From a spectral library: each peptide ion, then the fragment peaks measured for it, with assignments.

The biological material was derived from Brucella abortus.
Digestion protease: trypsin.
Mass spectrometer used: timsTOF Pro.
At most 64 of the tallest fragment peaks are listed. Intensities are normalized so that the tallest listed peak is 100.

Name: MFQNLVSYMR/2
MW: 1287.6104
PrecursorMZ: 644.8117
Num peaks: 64
206.097 9
251.121 26 a(2)
279.116 6 b(2)
305.133 6
339.139 6
344.149 10
357.197 5
358.153 7
359.181 4
392.231 5
407.177 17 b(3)
418.165 6
455.263 5 int. QNLV
458.245 4
459.174 4
460.176 5
461.219 5
469.225 4 y(3)
474.278 5
475.271 4
477.241 6
490.242 8
496.751 12 y(8)-H2O++
503.262 5 int. FQNL
504.204 4
505.190 10
521.226 8 b(4)
522.224 9
523.262 5
524.208 5
536.248 6
539.222 4 y(4)-NH3
544.343 16
556.256 100 y(4)
556.281 4
579.295 7 y(9)++
579.796 8 y(9)++ M+1
589.272 7
595.315 6
606.307 5 a(5)
617.286 4 b(5)-NH3
634.312 5 b(5)
655.325 95 y(5)
655.370 5
656.306 16
657.428 17
665.308 9
688.360 5
768.413 53 y(6)
804.411 5
854.430 5
866.429 9
882.450 44 y(7)
882.475 4
885.456 6
932.410 4
975.487 5
977.278 5
993.484 37 y(8)-NH3
1000.572 6
1010.506 98 y(8)
1033.529 6
1142.554 4
1253.592 14
Confidence in the match: confident, 99%

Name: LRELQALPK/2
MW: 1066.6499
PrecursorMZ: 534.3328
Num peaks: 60
241.131 5
243.999 2
244.167 23 y(2)
246.178 6
276.174 5
300.174 4
308.197 5
339.236 3 y(3)-H2O
357.248 3 y(3)
371.237 4 a(3)
382.204 2 b(3)-NH3
383.238 3
424.213 3
467.296 3
469.287 7
492.260 4
495.294 5 b(4)-NH3
512.318 4 b(4)
512.365 3
513.326 5
522.317 4
526.320 4
527.309 8
529.347 3
536.204 1
536.233 4
538.340 5
555.321 2
592.270 3
612.382 4 a(5)
614.386 5
623.348 5 b(5)-NH3
636.347 9
640.375 22 b(5)
666.398 4
683.389 12
683.413 33 a(6)
683.431 6
689.378 4
691.413 4
694.398 3
695.429 3
708.928 2
710.788 1
711.388 6
711.413 55 b(6)
711.688 3
712.448 3
714.094 3
715.414 3
717.131 2
717.754 2
780.486 3
795.784 1
796.505 68 a(7)
798.488 3
801.050 2
807.463 4 b(7)-NH3
824.495 100 b(7)
939.536 5
Confidence in the match: confident, 99%

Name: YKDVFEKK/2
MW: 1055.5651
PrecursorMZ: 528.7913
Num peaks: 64
229.129 3
240.133 3
243.094 3
244.123 3
247.143 2 int. VF
275.209 12 y(2)
277.121 11 int. FE
292.163 8 b(2)
304.102 2
317.148 5
362.169 4
364.175 3
371.190 10
387.217 3
389.183 3 b(3)-H2O
401.166 3
404.249 12 y(3)
405.215 7 int. FEK
406.206 3
407.190 8 b(3)
432.729 2
438.748 3 y(7)-NH3++
463.224 4
473.206 2
476.270 4
477.241 3
479.264 3
491.214 8 int. DVFE
494.730 3
506.258 6 b(4)
506.283 3
506.789 3
510.206 3
510.736 3
511.242 6
515.301 3
518.254 6
522.310 2
532.269 3
534.310 2
551.321 22 y(4)
608.305 2
619.310 9
625.330 5
637.324 2
640.320 3
647.292 6
650.382 7
650.391 16 y(5)
653.334 4 b(5)
660.370 2
665.258 2
745.427 3
747.402 3 y(6)-H2O
748.404 9
765.338 3 b(6)-NH3
765.415 75 y(6)
782.386 3 b(6)
839.374 3
882.463 15
893.514 42 y(7)
911.479 3
1038.563 13
1056.580 100 prec
Confidence in the match: confident, 99%

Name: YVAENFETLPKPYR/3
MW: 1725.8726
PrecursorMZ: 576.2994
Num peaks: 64
235.141 11 a(2)
245.096 8
253.118 11
279.143 8
289.155 8
360.154 9
370.006 8
374.163 9
378.180 8
407.260 9
420.747 9
421.198 9
434.206 9
435.236 8 y(3)
436.232 13
437.767 8 y(7)++
445.170 11
462.200 10 int. AENF
475.181 9
484.767 9
502.286 24 y(8)++
513.269 9
526.327 8
543.699 13
557.245 8
563.328 16 y(4)
567.768 10
569.188 9
599.848 8
605.294 8
615.202 8
629.320 16
632.848 30 y(10)++
633.259 8
633.341 18
646.800 9
648.262 9
660.383 100 y(5)
667.334 9
675.059 8
697.372 12 y(11)++
702.848 11
703.360 9
704.370 15
716.372 10
735.392 13
738.383 11
753.359 8
755.417 10
773.464 12 y(6)
782.913 17
783.404 8
791.406 9
859.464 11
874.527 11 y(7)
875.519 10
888.407 11
903.504 11
905.514 10
1003.550 25 y(8)
1014.513 12
1071.031 9
1071.560 8
1464.750 92 y(12)
Confidence in the match: confident, 99%